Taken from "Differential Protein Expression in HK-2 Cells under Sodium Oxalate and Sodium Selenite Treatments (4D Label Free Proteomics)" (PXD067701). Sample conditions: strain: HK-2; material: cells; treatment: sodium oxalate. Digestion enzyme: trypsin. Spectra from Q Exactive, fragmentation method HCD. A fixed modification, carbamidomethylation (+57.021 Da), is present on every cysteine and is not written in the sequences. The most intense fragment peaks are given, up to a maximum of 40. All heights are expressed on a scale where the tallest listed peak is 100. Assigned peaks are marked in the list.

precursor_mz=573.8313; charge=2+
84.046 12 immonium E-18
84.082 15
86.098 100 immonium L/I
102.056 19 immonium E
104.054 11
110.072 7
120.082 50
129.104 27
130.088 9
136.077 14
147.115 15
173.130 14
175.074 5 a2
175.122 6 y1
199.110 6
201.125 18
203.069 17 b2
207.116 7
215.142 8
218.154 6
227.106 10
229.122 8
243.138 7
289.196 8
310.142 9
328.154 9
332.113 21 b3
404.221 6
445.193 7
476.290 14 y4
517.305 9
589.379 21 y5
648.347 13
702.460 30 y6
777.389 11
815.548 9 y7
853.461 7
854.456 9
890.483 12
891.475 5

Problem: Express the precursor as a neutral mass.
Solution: Using (m/z − 1.00728) × 2, the mass is 1145.648 Da.

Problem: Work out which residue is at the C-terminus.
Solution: Arginine, written R.

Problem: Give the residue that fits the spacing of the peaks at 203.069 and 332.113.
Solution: The gap is 129.044, which matches glutamate (E), residue mass 129.043.

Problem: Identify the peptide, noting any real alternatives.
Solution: SDEILLSLTR (prob. 99%)

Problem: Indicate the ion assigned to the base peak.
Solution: The signal at m/z 86.098 corresponds to immonium L/I, namely the immonium ion of leucine or isoleucine.

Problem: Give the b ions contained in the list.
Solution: b2 and b3.